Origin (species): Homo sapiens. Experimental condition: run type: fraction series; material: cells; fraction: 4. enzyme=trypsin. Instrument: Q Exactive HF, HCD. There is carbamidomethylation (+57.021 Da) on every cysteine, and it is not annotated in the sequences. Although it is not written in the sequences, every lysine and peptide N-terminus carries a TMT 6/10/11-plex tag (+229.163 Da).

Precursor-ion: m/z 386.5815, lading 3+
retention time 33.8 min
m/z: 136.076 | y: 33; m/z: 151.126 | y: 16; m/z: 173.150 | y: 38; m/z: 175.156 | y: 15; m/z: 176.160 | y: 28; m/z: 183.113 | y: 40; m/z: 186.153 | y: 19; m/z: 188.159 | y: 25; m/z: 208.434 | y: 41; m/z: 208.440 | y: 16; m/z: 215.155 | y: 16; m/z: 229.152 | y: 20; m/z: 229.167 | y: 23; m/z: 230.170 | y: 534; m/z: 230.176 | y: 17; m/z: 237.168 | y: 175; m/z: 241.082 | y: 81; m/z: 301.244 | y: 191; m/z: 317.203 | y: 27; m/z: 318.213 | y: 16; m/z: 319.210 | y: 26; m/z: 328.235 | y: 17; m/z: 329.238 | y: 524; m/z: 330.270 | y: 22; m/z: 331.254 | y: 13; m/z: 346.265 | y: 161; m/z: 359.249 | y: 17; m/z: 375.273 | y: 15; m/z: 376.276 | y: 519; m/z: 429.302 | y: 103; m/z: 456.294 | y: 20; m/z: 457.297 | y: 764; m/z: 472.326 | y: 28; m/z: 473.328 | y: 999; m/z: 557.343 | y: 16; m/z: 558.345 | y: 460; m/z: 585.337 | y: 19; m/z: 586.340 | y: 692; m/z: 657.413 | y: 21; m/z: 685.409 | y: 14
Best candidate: IGGDLPK
P(correct): 55%
Competing matches: SAPSIPK [20%]; none of these [25%]
More than one peptide fits the precursor and some of the fragments.
Interpreted peaks (first sequence): {"y1 +K": 376.28, "y2 +P": 473.33, "y2++": 237.17, "b3 +IGG": 457.30, "b5 +DL": 685.41, "y1-NH3": 359.25, "a3": 429.30, "a5": 657.41, "intact tag": 230.17}